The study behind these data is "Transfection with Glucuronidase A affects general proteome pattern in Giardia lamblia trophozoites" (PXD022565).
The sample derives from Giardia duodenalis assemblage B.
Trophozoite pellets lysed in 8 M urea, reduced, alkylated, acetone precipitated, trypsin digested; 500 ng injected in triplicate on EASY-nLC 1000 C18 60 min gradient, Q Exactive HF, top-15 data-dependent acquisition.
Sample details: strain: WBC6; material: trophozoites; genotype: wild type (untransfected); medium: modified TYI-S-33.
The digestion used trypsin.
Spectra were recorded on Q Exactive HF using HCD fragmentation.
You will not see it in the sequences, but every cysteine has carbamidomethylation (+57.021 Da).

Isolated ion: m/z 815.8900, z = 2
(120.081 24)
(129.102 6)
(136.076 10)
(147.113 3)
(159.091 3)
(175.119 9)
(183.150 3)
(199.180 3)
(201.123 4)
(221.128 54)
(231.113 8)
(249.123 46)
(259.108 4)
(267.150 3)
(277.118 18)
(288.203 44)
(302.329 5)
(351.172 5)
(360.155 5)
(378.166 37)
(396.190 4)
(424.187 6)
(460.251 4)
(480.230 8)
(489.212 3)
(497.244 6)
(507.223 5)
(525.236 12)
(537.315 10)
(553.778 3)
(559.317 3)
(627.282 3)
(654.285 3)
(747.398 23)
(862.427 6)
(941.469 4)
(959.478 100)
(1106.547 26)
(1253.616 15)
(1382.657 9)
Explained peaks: y1 (175.12); y2 (288.20); y4 (460.25); y5 (559.32); y7 (747.40); y8 (862.43); y9 (959.48); y10 (1106.55); y10^2 (553.78); y11 (1253.62); y12 (1382.66); b2 (249.12); b3 (378.17); b4 (525.24); y9-H2O (941.47); b2-H2O (231.11); b3-H2O (360.16); b4-H2O (507.22); a2 (221.13); int(TV) (201.12); int(FE-H2O) (259.11); int(FE) (277.12); int(FEF) (424.19); immonium F (120.08)
Putative peptide: TFEFFPDSTVGDLR, probability 0.99
Mods: none
Bonds covered: 10 of 13
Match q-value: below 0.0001
Measured neutral mass: 1629.765 Da
Stretches of unproven order: T1-F2, S8-T9, G11-D12